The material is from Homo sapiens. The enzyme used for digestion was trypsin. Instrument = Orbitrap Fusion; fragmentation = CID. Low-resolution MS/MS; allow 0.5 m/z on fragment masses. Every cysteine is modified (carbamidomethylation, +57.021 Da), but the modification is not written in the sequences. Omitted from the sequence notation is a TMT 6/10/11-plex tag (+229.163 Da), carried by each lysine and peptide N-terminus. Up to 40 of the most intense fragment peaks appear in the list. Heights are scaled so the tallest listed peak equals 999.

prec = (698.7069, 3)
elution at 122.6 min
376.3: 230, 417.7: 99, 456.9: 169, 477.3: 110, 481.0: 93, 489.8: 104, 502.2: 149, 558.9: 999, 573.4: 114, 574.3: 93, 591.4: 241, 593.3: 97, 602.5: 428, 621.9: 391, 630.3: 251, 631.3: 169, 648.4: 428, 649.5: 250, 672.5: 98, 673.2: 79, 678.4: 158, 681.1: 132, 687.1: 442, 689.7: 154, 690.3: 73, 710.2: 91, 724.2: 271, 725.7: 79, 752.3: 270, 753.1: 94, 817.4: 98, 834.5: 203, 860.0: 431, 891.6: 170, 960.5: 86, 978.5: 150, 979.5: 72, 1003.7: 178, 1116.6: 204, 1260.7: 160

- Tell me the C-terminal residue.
  Lysine, written K.

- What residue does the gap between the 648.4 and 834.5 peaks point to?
  Here the gap is 186.1, a match for tryptophan (W) with its residue mass of 186.1.

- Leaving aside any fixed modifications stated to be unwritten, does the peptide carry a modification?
  No, none.

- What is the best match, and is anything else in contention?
  AAAGTECLISGWGNTK
Probability: 99%

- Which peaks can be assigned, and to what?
  y1 376.3 | y2 477.3 | y3 591.4 | y4 648.4 | y5 834.5 | y5(2+) 417.7 | y6 891.6 | y7 978.5 | y7(2+) 489.8 | b8(2+) 502.2 | b9 1116.6 | b9(2+) 558.9 | b10(2+) 602.5 | b11 1260.7 | b12(2+) 724.2 | b13(2+) 752.3 | b15(2+) 860.0 | y4-H2O 630.3 | y7-H2O 960.5 | b10-H2O(2+) 593.3 | b11-H2O(2+) 621.9 | y3-H2O or a5 573.4 | y5-NH3 or y13-H2O(2+) 817.4 | y7 iso1 979.5

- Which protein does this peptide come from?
  Trypsin (P00761, Sus scrofa), residues 118 to 133.

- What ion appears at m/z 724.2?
  The signal at m/z 724.2 corresponds to b12(2+), namely the first 12 residues (AAAGTECLISGW), charge 2+.